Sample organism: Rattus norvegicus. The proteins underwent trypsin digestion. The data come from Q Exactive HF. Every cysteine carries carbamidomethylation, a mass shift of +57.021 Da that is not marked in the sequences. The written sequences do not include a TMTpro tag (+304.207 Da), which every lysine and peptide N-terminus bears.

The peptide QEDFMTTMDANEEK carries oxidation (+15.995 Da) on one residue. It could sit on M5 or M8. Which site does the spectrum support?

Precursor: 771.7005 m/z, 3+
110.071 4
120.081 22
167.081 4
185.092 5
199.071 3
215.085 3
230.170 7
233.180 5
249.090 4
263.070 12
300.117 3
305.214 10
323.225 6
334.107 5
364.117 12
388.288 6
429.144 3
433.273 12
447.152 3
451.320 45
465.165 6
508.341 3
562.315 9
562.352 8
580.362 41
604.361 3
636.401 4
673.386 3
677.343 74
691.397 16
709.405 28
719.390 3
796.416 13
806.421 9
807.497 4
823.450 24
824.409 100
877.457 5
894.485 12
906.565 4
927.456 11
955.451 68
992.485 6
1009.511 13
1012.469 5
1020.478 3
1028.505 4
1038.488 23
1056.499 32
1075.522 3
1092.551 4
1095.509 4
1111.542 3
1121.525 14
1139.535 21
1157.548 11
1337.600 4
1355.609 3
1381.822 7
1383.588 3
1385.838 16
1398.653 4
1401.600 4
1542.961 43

b5 at 955.451, b6 at 1056.499 and b7 at 1157.548 will fit M8 but will not fit M5. Modified at M8: QEDFMTTM[+15.9949]DANEEK.

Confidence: almost certain
Fragment ions: 824.41 b4, 677.34 b3, 955.45 b5, 451.32 y1, 580.36 y2, 1056.50 b6, 709.41 y3, 823.45 y4, 1038.49 b6-18, 120.08 immonium F, 1139.54 b7-18, 691.40 y3-18, 796.42 a4, 1009.51 y6, 364.12 internal TM[+15.9949]D, 263.07 internal M[+15.9949]D, 894.49 y5, 433.27 b1, 927.46 a5, 1157.55 b7, 305.21 cleaved tag, 562.32 b2, 806.42 y4-17, 562.35 y2-18, 992.49 y6-17, 465.17 internal TTM[+15.9949]D, 877.46 y5-17, 334.11 internal M[+15.9949]DA, 1028.51 a6, 1401.60 b9-18, 1092.55 y7-64, 249.09 internal TM[+15.9949], 1355.61 b9-64